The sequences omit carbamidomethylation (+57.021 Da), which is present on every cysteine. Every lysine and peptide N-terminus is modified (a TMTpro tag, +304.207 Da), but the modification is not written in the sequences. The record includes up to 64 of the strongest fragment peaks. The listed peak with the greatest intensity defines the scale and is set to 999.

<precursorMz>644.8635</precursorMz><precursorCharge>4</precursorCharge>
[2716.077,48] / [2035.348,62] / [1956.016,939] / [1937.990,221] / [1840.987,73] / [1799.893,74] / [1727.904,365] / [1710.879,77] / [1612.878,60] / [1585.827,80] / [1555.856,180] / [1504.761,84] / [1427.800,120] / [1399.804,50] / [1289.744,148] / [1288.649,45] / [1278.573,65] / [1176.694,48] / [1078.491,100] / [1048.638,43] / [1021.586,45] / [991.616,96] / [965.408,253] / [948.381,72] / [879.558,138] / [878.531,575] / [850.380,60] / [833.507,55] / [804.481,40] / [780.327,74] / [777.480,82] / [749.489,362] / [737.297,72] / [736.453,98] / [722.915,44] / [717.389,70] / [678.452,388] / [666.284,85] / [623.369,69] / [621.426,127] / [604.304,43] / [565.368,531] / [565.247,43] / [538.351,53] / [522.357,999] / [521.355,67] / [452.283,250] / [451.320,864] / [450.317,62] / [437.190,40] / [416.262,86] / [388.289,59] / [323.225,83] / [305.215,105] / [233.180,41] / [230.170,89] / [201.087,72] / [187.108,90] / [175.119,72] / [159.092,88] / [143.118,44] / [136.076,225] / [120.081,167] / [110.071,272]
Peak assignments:
  451.320 y1
  522.357 y2
  621.426 y3
  736.453 y4
  1021.586 y7
  1585.827 y12
  452.283 b1
  565.368 b2
  678.452 b3
  749.489 b4
  878.531 b5
  991.616 b6
  1048.638 b7
  1176.694 b8
  1427.800 b10
  1555.856 b11
  1612.878 b12
  1727.904 b13
  1840.987 b14
  1956.016 b15
  1710.879 b13-NH3
  1937.990 b15-H2O
  1399.804 a10
  201.087 int. AE
  437.190 int. GQNH
  110.071 immonium H
  120.081 immonium F
  305.215 tag ion
ID: FIIAEIGQNHQGDLDVAK 99%
Modified residues: only the fixed ones; Elemental formula: C103[13C]14H188N26[15N]4O34; Theoretical neutral mass: 2575.4255 Da; Error: -0.2 ppm; Share of listed intensity explained: 72%; Cleavages seen: 16 of 17; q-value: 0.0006; Measured neutral mass: 2575.425 Da

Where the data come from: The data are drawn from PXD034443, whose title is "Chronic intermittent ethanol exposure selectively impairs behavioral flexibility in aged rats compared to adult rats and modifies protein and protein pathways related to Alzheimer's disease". Organism(s): Rattus norvegicus. Experimental condition: material: hippocampus; time: young adult (8 weeks old at start); tmt mix: ethanol gavage and water gavage rats; fraction: 7. Enzymatic digestion was performed using trypsin. Instrument: Q Exactive HF.